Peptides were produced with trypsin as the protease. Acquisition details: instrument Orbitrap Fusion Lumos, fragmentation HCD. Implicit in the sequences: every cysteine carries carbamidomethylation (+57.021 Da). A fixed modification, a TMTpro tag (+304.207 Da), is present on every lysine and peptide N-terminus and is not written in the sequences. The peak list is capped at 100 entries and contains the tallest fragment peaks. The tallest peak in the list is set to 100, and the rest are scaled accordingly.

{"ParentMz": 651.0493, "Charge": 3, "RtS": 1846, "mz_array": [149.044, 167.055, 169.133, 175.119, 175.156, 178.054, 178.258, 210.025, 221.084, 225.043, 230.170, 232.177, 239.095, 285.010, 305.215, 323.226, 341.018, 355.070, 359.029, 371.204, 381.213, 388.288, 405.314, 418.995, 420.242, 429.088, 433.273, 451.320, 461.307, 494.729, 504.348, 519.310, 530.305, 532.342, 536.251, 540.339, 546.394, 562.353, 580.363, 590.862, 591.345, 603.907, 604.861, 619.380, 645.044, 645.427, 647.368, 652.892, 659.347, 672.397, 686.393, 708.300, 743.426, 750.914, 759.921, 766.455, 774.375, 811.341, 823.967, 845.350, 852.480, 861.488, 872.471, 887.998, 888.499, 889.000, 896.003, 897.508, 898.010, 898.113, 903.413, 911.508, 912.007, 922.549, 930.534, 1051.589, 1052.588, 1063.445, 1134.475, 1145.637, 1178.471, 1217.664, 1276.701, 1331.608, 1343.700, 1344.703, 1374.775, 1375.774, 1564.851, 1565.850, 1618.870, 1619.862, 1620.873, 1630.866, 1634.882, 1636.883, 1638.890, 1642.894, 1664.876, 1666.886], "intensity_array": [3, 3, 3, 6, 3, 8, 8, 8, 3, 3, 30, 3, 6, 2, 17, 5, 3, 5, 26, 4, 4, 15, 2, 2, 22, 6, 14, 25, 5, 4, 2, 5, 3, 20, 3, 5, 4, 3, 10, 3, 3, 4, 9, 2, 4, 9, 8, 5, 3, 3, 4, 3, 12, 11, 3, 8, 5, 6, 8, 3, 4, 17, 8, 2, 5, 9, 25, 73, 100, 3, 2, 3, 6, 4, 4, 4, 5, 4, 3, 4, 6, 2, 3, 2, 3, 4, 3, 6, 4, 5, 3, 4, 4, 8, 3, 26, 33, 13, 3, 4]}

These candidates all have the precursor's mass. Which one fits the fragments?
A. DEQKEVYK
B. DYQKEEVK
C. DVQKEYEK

Candidate C: DVQKEYEK. Tally of matched b and y ions: 4 for A, 4 for B and 13 for C.

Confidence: confident, 99%
Interpreted peaks: y1 (451.320); y2 (580.363); y3 (743.426); y4 (872.471); y5^2 (652.892); y7^2 (766.455); b1 (420.242); b2 (519.310); b3 (647.368); b4^2 (540.339); b5^2 (604.861); b6^2 (686.393); b7^2 (750.914); y2-18 (562.353); a3 (619.380); precursor-18^3 (645.044); whole tag (305.215)